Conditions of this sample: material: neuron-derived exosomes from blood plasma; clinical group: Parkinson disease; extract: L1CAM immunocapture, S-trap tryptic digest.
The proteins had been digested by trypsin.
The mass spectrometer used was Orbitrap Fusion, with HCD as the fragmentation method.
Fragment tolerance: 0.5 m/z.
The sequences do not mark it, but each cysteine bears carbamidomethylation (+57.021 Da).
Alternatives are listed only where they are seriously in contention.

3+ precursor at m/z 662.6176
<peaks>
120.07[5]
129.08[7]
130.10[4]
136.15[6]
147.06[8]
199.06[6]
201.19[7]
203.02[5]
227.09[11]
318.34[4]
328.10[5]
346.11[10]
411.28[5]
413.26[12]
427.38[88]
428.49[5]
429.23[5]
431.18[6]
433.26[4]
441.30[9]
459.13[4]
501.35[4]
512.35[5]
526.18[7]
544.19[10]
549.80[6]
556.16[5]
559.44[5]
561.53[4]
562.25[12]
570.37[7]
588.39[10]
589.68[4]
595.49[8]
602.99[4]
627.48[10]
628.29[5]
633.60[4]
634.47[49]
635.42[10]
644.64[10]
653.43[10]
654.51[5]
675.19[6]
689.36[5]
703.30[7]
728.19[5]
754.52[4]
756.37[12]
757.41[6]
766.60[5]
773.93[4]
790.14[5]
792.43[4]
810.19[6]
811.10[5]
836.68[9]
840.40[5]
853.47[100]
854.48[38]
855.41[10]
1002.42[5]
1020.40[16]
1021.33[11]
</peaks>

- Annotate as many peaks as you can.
  y1 +K (147.06), y3 +TY (411.28), y4 +T (512.35), y5 +D (627.48), y6 +E (756.37), y7 +P (853.47), y7²⁺ (427.38), b3 +ETD (346.11), b5 +IE (588.39), b6 +D (703.30), b9 +SDD (1020.40), b3-H2O (328.10), b4-H2O (441.30), b9-H2O (1002.42), Imm-Y (136.15), y6 iso1 (757.41), y7 iso1 (854.48), b9 iso1 (1021.33)

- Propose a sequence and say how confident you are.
  ETDIEDSDDIPEDTTYK
How sure: 99%

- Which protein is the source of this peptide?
  Coagulation factor V (F5, P12259), residues 1600 to 1616.